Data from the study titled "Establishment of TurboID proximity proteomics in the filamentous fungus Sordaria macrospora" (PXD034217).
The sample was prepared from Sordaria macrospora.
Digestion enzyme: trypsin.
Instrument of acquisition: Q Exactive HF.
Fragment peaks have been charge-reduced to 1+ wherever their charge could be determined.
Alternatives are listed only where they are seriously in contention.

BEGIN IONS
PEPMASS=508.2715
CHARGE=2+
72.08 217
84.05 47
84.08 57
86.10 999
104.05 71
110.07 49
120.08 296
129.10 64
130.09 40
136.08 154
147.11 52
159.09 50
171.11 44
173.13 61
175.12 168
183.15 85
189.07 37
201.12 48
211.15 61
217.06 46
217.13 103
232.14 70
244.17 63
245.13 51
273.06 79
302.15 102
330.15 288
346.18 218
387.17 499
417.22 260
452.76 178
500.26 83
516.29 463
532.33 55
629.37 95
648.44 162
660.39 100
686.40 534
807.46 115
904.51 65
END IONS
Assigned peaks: 175.12 -> y1 +R; 232.14 -> y2 +G; 346.18 -> y4 +GG; 417.22 -> y5 +A; 516.29 -> y6 +V; 629.37 -> y7 +I; 686.40 -> y8 +G; 217.06 -> b2 +[+27.9949]-GM; 330.15 -> b3 +I; 387.17 -> b4 +G; 500.26 -> b5 +I; 189.07 -> a2; 302.15 -> a3; 171.11 -> int. IG; 245.13 -> int. MI; 72.08 -> Imm-V; 86.10 -> Imm-L/I; 104.05 -> Imm-M
Candidate peptides: {"[+27.9949]-GMIGIVAGGGR": 0.90}
Calculated mass: 1014.5280 Da
Precursor mass error: +0.4 ppm
Intensity explained: 68%
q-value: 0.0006
Organism: Sordaria macrospora
Precursor neutral mass: 1014.528 Da
Stretches of unproven order: G1-M2